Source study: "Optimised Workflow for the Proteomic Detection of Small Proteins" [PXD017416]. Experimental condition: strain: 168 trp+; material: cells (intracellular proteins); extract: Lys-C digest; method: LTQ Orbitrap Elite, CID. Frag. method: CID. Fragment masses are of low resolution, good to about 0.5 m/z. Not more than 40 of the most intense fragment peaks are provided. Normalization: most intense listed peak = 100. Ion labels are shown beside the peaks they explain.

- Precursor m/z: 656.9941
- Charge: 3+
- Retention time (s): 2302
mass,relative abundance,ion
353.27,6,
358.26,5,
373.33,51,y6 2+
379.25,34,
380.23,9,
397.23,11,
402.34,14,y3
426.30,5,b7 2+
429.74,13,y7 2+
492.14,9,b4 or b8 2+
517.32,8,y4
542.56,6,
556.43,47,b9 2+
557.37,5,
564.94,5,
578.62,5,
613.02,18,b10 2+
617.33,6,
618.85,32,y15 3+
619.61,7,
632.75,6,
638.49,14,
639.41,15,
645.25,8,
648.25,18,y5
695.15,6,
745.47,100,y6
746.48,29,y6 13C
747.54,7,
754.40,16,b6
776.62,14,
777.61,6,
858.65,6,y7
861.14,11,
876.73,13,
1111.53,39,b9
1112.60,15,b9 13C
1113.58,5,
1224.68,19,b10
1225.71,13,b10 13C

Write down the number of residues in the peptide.
A total of 16 residues.

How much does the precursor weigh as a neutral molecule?
The calculation (m/z − 1.00728) × 3 returns 1967.960 Da.

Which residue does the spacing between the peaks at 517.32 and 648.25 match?
Measured gap 130.93 versus residue mass 131.04: a match to methionine (M).

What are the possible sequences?
DGYRVYPMEIPMDVRK
Confidence in the match: 99%

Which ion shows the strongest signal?
m/z 745.47 is due to y6, that is, the last 6 residues (PMDVRK), charge 1+.

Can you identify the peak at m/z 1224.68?
m/z 1224.68, ion b10, the first 10 residues (DGYRVYPMEI), charge 1+.